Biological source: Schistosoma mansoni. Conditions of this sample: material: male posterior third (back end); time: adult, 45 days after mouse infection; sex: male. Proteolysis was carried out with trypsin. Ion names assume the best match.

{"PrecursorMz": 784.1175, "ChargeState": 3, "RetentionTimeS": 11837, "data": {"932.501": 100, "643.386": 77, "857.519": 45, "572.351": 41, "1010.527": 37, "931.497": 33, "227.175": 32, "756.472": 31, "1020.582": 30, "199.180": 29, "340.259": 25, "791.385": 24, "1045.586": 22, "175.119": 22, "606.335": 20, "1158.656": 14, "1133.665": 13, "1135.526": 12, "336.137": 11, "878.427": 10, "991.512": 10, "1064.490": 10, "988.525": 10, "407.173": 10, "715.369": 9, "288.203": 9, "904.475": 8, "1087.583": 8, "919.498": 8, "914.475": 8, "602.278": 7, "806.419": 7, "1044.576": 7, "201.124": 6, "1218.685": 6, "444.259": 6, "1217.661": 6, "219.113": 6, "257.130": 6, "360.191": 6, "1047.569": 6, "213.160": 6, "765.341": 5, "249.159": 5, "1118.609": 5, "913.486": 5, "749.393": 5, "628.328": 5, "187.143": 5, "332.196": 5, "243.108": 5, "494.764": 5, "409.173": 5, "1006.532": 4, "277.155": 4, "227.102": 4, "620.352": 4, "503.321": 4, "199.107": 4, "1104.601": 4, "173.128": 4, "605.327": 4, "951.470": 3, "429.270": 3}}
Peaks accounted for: 643.386: y6, 857.519: y8, 572.351: y5, 227.175: b2, 756.472: y7, 1020.582: y9, 199.180: a2, 340.259: b3, 175.119: y1, 1133.665: y10, 288.203: y2, 213.160: VL internal, 249.159: LY-CO internal, 1118.609: b10, 243.108: AGN internal, 277.155: LY internal, 503.321: ILLY internal
Possible sequences:
1) IILLYSKDDGVLYTIAGNLLR (prob. 99%)
Modifications: none
Monoisotopic mass: 2349.3308 Da
Share of listed intensity explained: 43%
Another precursor seems to contribute: VQHALAEGLSVIAC[Carbamidomethyl]IGETLSER (3+, m/z 785.08): 605.327: y5, 620.352: b6, 749.393: b7, 791.385: y7, 806.419: b8, 904.475: y8, 919.498: b9, 1006.532: b10, 1218.685: b12